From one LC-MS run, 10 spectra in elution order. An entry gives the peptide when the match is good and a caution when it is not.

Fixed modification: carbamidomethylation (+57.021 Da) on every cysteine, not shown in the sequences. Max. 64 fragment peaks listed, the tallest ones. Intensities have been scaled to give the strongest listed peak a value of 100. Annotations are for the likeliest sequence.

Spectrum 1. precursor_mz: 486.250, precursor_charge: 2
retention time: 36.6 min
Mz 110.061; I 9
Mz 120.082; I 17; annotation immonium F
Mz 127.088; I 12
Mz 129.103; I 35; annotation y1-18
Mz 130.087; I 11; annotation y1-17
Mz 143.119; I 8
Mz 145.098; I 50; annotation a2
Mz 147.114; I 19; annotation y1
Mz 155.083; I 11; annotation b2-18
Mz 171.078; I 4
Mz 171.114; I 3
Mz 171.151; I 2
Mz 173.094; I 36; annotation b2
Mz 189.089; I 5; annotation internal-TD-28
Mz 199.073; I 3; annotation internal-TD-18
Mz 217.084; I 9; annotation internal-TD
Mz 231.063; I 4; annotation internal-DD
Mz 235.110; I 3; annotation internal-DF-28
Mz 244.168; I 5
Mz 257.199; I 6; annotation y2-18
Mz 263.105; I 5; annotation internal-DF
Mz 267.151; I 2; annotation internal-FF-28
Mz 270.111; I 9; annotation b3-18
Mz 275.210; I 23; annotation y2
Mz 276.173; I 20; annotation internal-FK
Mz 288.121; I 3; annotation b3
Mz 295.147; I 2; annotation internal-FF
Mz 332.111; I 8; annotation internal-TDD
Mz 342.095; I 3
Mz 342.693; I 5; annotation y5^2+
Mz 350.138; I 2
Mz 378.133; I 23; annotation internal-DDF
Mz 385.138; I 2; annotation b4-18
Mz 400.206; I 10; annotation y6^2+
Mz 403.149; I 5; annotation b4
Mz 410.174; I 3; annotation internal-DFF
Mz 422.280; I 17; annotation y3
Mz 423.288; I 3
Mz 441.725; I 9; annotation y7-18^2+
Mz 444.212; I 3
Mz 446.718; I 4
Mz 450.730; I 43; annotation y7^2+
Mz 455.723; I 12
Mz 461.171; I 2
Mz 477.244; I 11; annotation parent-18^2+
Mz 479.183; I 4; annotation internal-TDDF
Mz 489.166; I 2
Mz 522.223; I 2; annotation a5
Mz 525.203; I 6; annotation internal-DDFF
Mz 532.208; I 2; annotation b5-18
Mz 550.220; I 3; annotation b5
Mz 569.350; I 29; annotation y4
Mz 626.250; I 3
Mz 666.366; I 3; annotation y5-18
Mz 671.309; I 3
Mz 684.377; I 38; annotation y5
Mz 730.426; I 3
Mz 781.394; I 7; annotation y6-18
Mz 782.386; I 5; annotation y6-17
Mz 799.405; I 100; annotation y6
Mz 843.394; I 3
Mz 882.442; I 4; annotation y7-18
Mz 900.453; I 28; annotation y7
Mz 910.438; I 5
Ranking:
- ATDDFFKK	90%
Modifications: none
Calculated monoisotopic mass: 970.4760 Da
Protein's organism: Homo sapiens
Observed mass: 970.485 Da

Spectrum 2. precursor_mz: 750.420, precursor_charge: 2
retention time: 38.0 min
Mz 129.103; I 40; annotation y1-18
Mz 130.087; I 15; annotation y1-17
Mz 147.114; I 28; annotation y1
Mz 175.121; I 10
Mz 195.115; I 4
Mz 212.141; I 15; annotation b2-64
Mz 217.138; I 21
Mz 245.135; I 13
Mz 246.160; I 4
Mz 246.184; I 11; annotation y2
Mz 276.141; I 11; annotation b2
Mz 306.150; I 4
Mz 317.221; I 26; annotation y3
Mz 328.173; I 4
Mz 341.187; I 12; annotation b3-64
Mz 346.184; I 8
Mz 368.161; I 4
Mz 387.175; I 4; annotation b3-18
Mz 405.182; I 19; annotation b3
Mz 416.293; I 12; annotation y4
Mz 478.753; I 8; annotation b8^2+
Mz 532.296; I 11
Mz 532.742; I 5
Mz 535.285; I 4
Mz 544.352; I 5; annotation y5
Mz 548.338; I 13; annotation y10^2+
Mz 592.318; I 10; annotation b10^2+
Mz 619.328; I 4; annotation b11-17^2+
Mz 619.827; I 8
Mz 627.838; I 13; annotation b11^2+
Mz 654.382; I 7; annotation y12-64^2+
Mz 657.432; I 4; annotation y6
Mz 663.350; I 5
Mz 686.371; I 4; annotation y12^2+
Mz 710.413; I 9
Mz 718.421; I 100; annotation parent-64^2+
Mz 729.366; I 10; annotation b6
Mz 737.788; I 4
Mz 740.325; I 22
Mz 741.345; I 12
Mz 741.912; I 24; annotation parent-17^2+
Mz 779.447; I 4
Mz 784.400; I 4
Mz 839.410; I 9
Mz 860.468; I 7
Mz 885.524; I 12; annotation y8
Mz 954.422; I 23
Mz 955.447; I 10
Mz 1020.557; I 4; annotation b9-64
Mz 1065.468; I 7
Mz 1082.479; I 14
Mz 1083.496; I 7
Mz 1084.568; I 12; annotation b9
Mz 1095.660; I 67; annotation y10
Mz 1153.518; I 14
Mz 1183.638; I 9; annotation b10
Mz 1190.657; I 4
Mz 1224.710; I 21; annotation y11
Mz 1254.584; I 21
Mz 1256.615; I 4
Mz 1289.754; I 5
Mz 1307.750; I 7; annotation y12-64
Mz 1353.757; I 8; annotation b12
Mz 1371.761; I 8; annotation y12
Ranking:
- KM(ox)EPLNNLQVAVK	99%
Modifications: oxidation on M2
Calculated monoisotopic mass: 1498.8177 Da
Observed mass: 1498.825 Da

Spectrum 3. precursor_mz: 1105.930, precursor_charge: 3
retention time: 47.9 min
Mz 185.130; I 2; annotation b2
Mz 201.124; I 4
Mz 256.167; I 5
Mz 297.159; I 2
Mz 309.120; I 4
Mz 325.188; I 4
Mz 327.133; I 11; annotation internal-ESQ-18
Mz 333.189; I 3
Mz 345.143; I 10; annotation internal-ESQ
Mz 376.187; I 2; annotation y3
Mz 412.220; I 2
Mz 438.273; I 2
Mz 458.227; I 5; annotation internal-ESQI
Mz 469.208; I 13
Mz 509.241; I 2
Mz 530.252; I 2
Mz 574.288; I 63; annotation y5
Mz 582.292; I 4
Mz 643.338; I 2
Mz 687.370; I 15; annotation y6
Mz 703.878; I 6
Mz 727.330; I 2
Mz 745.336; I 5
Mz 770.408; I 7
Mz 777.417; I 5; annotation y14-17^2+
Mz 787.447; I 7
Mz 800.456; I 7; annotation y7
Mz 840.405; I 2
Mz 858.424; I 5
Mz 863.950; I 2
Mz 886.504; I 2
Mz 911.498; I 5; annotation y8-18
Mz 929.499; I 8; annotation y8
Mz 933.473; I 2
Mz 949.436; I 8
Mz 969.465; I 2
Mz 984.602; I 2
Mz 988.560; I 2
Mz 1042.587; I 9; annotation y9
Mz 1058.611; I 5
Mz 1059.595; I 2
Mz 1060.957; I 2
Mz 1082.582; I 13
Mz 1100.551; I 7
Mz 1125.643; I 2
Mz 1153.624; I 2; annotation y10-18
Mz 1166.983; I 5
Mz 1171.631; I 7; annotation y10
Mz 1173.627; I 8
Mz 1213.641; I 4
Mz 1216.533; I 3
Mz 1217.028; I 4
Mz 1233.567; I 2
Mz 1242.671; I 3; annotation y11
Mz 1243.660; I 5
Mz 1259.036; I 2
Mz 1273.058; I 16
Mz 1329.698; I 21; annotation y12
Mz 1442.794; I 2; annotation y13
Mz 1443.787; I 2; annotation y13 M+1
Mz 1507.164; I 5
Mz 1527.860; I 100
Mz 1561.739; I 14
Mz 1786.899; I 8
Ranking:
- AIVWKIKRMAGM(ox)KESQISAEIELLPTNDK	50%
- AIVWKIKRM(ox)AGMKESQISAEIELLPTNDK	40%
The site of the modification is ambiguous.
Protein's organism: Homo sapiens
Observed mass: 3314.768 Da

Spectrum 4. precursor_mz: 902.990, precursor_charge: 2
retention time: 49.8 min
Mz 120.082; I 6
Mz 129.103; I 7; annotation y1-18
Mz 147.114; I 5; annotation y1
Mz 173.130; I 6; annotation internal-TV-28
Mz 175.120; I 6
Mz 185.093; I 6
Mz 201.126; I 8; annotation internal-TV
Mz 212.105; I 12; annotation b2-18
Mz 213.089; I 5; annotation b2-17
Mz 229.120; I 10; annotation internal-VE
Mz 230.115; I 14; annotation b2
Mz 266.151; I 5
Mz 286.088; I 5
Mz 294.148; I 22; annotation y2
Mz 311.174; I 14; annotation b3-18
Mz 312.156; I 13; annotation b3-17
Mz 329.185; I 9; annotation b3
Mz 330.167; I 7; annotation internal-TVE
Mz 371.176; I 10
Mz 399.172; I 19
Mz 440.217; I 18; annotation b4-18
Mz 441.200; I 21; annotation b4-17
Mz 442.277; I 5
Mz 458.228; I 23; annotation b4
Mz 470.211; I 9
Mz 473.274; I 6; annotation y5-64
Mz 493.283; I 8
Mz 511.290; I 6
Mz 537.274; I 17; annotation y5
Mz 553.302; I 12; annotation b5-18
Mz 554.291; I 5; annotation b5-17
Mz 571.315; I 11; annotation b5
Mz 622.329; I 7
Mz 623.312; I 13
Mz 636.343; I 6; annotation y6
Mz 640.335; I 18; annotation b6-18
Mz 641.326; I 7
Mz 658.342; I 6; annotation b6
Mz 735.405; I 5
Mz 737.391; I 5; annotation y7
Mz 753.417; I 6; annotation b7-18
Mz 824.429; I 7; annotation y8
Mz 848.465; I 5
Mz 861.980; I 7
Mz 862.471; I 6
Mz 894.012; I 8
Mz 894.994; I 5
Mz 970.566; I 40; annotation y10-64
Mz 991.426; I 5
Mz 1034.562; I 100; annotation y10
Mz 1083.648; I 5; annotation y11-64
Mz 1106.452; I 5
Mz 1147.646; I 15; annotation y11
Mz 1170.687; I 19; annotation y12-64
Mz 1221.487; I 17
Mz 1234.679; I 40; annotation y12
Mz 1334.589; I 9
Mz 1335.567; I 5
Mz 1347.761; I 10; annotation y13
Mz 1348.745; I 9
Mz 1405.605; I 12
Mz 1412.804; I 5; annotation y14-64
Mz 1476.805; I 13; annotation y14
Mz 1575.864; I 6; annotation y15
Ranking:
- QTVEISLPLSTVGSVM(ox)K	99%
Modifications: oxidation on M16
Calculated monoisotopic mass: 1803.9652 Da
Protein's organism: Homo sapiens
Observed mass: 1803.965 Da

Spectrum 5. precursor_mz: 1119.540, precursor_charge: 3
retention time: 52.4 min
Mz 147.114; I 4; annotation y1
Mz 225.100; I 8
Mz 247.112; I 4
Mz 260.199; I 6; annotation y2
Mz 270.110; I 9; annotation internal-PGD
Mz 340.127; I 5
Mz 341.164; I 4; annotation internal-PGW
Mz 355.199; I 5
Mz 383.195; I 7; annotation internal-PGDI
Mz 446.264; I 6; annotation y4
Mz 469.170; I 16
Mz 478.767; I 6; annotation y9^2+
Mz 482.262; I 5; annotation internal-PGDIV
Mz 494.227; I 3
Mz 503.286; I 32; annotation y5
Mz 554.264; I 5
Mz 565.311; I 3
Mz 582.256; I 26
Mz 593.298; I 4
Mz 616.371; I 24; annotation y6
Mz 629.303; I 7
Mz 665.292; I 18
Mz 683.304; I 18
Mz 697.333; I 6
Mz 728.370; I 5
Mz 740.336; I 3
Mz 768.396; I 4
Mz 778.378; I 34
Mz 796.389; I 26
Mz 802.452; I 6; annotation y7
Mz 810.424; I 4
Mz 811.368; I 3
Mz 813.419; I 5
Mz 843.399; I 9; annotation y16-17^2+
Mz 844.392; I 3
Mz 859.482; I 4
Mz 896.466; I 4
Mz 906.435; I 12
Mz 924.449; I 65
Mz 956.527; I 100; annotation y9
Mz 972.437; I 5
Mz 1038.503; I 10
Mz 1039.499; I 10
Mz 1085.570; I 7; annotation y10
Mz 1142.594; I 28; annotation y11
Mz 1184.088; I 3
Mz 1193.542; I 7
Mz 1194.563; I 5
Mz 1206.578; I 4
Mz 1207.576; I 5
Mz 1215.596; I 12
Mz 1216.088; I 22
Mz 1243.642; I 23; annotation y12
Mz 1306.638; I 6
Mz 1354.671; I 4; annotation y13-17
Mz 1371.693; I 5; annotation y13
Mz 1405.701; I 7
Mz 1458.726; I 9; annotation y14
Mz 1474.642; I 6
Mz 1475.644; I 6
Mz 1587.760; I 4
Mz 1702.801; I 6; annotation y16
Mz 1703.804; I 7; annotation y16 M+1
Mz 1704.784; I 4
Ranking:
- TIQPGDIVMVKGEWVDESQTGEPGWLGGELK with an M+1 precursor	60%
- TIQ(deam)PGDIVMVKGEWVDESQTGEPGWLGGELK	30%
Either deamidation, or the instrument picked a heavier isotope.
Protein's organism: Homo sapiens
Observed mass: 3355.598 Da (M+1 peak)

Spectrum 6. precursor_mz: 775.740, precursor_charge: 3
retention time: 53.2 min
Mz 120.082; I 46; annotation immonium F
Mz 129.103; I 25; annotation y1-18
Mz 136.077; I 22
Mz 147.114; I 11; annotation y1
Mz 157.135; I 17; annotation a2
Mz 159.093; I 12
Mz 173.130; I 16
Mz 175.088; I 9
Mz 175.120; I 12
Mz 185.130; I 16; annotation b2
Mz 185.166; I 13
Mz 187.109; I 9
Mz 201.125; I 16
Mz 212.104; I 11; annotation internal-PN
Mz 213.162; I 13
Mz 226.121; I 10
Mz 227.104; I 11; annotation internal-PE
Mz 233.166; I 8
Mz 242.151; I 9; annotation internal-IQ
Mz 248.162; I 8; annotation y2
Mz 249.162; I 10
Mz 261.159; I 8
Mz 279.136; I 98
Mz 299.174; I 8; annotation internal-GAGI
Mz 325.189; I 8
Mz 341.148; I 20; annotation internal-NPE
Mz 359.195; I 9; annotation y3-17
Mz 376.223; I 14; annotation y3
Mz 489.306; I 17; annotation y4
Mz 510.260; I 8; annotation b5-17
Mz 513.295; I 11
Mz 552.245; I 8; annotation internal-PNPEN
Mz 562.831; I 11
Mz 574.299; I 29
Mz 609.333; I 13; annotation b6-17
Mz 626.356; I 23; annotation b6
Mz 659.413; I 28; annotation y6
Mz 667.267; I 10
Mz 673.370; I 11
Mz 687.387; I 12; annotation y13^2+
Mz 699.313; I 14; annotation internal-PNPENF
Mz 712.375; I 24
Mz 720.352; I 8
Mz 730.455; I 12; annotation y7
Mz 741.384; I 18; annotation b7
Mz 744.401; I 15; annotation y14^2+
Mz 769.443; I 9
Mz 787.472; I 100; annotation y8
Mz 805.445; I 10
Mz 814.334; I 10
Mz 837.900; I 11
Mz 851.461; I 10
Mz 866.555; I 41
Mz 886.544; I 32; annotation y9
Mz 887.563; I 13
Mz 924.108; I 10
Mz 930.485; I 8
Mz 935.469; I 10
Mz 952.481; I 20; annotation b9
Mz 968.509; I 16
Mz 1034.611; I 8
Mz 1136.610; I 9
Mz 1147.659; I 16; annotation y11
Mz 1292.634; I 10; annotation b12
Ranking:
- ALLDNVDPNPENFVGAGIIQTK	99%
Modifications: none
Calculated monoisotopic mass: 2324.2012 Da
Protein's organism: Homo sapiens
Observed mass: 2324.198 Da

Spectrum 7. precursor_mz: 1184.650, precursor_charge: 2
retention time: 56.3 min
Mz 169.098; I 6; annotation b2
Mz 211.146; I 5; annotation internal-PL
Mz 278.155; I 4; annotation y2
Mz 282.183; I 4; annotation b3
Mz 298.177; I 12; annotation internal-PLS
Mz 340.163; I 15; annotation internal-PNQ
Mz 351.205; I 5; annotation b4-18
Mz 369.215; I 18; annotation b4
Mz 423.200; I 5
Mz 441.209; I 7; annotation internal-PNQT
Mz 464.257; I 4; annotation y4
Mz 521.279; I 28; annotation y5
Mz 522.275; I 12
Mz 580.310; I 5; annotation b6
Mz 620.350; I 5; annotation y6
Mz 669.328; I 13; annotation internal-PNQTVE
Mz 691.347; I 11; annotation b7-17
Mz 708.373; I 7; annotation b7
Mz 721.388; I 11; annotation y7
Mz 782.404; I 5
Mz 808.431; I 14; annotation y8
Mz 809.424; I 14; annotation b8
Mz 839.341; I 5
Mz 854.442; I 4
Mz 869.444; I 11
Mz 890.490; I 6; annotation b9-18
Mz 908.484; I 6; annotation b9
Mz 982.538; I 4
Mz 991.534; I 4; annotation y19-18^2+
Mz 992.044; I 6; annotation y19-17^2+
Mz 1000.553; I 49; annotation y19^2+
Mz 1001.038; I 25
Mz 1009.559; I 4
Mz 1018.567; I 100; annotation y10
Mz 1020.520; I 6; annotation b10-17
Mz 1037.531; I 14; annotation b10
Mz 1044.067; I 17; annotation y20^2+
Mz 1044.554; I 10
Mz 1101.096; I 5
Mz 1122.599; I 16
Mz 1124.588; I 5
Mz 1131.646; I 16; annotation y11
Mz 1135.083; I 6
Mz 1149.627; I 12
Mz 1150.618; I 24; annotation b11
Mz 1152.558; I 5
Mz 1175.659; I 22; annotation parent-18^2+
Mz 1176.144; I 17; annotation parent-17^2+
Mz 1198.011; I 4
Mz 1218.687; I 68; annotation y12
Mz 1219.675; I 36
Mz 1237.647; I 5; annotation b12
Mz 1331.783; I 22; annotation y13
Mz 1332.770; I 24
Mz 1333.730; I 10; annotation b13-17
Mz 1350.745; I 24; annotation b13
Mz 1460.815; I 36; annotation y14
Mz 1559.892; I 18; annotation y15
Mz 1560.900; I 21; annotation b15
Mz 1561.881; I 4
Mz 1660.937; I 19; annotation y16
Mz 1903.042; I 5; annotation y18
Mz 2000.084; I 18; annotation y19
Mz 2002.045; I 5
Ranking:
- APLSPNQTVEISLPLSTVGSVMK	99%
Modifications: none
Calculated monoisotopic mass: 2367.2719 Da
Protein's organism: Homo sapiens
Observed mass: 2367.285 Da

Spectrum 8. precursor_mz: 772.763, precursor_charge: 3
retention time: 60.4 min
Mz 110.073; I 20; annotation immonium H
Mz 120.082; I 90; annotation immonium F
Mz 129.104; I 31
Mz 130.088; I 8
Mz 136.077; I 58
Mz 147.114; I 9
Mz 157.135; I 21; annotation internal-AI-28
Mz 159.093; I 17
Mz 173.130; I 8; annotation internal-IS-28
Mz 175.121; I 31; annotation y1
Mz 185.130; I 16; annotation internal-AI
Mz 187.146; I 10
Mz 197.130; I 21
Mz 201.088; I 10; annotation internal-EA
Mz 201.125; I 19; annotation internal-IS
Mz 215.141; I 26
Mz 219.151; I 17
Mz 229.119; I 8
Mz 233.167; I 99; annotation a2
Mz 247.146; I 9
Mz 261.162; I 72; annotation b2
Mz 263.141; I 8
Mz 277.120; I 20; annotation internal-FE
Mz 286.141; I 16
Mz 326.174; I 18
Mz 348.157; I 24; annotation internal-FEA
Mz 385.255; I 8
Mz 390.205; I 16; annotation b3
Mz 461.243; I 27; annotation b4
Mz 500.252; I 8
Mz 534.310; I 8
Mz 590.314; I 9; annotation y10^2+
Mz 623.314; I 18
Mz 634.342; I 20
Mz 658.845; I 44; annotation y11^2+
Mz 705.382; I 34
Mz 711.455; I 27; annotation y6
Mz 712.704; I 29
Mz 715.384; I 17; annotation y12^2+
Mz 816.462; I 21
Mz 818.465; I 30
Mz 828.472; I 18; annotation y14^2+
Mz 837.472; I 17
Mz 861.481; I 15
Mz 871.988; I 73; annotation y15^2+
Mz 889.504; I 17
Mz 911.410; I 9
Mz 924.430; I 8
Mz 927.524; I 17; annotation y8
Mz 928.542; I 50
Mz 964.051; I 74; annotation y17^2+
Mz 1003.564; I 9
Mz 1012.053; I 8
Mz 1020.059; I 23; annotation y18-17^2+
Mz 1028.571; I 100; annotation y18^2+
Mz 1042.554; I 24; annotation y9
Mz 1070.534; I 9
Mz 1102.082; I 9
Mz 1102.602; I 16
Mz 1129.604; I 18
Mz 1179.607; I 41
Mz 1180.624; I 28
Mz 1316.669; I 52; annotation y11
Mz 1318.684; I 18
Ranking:
- LFEAISLIIHHDSEPNLLVR	99%
Modifications: none
Calculated monoisotopic mass: 2315.2638 Da
Protein's organism: Homo sapiens
Observed mass: 2315.267 Da

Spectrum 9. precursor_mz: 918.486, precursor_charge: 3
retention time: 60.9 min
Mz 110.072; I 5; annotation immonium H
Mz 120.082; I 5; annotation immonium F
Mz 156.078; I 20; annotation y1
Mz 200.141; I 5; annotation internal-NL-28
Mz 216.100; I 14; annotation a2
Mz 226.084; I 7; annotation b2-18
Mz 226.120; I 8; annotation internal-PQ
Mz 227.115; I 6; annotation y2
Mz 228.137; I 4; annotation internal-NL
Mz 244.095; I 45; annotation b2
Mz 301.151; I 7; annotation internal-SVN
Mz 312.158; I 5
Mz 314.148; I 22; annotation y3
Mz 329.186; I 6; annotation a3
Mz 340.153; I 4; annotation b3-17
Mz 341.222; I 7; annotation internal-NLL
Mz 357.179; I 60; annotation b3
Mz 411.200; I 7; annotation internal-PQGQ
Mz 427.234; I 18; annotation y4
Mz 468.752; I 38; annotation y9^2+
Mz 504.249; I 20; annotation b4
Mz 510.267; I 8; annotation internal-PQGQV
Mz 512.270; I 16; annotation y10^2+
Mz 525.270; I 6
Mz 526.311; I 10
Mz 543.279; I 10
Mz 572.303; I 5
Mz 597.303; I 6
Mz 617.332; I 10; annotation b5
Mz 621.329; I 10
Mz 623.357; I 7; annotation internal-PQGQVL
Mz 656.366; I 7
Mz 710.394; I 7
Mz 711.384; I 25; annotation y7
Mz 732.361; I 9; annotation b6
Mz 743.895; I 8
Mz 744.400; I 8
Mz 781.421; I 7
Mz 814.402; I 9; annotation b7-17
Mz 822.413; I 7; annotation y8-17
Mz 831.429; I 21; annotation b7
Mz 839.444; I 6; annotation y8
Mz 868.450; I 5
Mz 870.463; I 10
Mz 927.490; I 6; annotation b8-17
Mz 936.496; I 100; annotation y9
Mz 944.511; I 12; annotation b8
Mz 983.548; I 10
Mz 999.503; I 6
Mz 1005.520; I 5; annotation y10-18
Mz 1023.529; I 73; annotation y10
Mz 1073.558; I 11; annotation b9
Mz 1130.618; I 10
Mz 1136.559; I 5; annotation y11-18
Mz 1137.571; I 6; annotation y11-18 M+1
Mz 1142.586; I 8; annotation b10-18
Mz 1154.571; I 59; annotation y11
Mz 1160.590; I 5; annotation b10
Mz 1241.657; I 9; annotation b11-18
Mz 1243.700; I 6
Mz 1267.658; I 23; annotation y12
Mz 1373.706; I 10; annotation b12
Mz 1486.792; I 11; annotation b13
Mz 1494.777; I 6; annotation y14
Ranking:
- NELFLDVLESVNLLMSPQGQVLSAH	90%
Modifications: none
Calculated monoisotopic mass: 2752.4106 Da
Protein's organism: Homo sapiens
Observed mass: 2752.436 Da

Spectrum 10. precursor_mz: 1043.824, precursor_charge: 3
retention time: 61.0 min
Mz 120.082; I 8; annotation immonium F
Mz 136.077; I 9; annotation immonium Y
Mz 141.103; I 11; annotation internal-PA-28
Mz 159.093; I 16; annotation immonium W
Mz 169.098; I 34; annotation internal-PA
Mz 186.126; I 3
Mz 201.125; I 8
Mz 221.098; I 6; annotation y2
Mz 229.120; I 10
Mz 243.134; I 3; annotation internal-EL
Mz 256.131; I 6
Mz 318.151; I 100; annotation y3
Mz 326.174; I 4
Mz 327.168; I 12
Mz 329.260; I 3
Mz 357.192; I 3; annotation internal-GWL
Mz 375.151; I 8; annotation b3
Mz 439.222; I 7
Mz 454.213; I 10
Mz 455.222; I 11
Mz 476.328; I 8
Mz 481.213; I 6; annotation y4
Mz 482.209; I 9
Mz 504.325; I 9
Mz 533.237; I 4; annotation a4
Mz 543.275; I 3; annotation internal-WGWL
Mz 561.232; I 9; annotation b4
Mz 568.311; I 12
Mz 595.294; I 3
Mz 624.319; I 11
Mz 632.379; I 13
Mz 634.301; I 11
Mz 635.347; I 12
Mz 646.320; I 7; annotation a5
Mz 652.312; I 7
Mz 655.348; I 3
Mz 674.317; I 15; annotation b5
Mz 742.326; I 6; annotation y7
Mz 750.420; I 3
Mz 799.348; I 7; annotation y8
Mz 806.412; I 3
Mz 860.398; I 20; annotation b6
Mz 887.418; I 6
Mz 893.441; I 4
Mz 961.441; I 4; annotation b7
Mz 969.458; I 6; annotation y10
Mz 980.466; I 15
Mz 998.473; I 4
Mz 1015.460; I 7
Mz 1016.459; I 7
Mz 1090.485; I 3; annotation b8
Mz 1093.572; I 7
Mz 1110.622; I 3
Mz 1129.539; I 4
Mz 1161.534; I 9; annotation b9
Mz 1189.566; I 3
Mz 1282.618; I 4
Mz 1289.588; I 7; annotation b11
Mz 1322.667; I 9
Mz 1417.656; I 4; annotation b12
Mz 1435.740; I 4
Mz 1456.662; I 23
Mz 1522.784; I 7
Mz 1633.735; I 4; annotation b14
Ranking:
- MWGWLWTEAGAQSELETALGIGGFGYPAM	99%
Modifications: none
Calculated monoisotopic mass: 3128.4412 Da
Protein's organism: Homo sapiens
Observed mass: 3128.450 Da

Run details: Sample: Homo sapiens. For these spectra the fragmentation method was HCD.